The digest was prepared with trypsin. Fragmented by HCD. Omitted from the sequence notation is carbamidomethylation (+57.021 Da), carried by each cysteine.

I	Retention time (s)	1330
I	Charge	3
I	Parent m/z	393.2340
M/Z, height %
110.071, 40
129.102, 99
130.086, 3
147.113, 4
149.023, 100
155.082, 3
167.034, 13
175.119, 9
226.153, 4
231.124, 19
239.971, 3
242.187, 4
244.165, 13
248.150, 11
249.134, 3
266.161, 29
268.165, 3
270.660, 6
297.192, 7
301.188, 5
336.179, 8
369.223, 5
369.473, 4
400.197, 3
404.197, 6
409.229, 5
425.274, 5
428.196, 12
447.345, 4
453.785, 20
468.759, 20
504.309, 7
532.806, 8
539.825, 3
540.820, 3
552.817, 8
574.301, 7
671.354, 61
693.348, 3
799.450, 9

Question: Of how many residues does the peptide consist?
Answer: 10 residues in total.

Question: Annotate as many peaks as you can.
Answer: 147.113 = y1 +K; 244.165 = y2 +P; 404.197 = y3 +C; 574.301 = y5 +GL; 671.354 = y6 +P; 336.179 = y6++; 799.450 = y7 +K; 468.759 = y8++ +H; 532.806 = y9++ +K; 242.187 = b2 +IK; 129.102 = y1-H2O; 130.086 = y1-NH3; 226.153 = y2-H2O; 268.165 = int(PGL); 428.196 = int(PGLC); 110.071 = imm. H

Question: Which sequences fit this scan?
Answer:
1) IKHKPGLCPK (near certain)